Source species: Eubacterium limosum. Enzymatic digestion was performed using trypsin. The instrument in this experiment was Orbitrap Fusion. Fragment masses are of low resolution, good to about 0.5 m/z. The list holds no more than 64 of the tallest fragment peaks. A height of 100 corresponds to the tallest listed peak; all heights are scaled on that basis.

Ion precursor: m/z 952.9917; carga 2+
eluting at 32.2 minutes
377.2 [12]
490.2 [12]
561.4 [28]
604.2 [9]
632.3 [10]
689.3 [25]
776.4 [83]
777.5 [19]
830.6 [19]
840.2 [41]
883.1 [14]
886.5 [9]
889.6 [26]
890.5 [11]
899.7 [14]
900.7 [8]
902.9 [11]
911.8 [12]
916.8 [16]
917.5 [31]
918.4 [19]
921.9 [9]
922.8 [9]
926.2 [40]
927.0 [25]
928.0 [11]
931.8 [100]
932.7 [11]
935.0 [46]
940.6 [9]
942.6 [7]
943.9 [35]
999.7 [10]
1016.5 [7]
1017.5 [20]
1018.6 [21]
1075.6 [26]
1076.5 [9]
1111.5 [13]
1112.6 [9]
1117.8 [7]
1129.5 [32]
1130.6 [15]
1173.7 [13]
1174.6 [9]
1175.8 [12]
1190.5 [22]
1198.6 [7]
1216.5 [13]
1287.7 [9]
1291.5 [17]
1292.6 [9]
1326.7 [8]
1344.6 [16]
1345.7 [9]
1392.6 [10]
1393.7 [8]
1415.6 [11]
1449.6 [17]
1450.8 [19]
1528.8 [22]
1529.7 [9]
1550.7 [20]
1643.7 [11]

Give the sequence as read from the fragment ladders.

The precursor sits at m/z 952.9917 with charge 2+, so the neutral mass is 1903.969 Da.

Here is the y series, read from the C-terminus and starting from water plus a proton (19.018):
y ion 377.2: +358.2 = unidentified residues
y ion 490.2: +113.0 = L/I
y ion 561.4: +71.2 = A
y ion 632.3: +70.9 = A
y ion 689.3: +57.0 = G
y ion 776.4: +87.1 = S
y ion 1075.6: +299.2 = a mass that would fit L/I + W
y ion 1190.5: +114.9 = D
y ion 1291.5: +101.0 = T
y ion 1392.6: +101.1 = T
y ion 1449.6: +57.0 = G
y ion 1550.7: +101.1 = T
Delta mass, final y ion to intact peptide (MH+): 354.3 = unidentified residues

From a start of one proton (1.007), the b ions read from the N-terminal end:
b ion 1016.5: +1015.5 = unidentified residues
b ion 1129.5: +113.0 = L/I
b ion 1216.5: +87.0 = S
b ion 1344.6: +128.1 = a mass that would fit K/Q, or A + G
b ion 1415.6: +71.0 = A
b ion 1528.8: +113.2 = L/I
b ion 1643.7: +114.9 = D
Subtracting water and the last b ion from MH+: 243.3 = a mass that would fit D + K/Q, or E + N, or G + W, or R + S

Between the cleavages of b 1016.5 and y 1075.6, by the precursor mass: 186.1 = W

What the steps support is {354.3}TGTTDWLSGAALD{243.3}; they leave the rest open. L is written for L/I.

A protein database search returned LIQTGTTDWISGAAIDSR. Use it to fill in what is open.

354.3: LIQ, 354.227 by calculation
243.3: SR, 243.133 by calculation
The peptide's calculated mass is 1903.964 Da.

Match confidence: 0.99
Peak assignments: 377.2 [y3], 490.2 [y4], 561.4 [y5], 632.3 [y6], 689.3 [y7], 776.4 [y8], 777.5 [y8 isotope], 840.2 [y16++], 943.9 [p-H2O++], 1016.5 [b9], 1075.6 [y10], 1076.5 [y10 isotope], 1111.5 [b10-H2O], 1112.6 [b10-H2O isotope], 1129.5 [b10], 1130.6 [b10 isotope], 1190.5 [y11], 1198.6 [b11-H2O], 1216.5 [b11], 1291.5 [y12], 1292.6 [y12 isotope], 1326.7 [b13-H2O], 1344.6 [b13], 1345.7 [b13 isotope], 1392.6 [y13], 1393.7 [y13 isotope], 1415.6 [b14], 1449.6 [y14], 1528.8 [b15], 1529.7 [b15 isotope], 1550.7 [y15], 1643.7 [b16]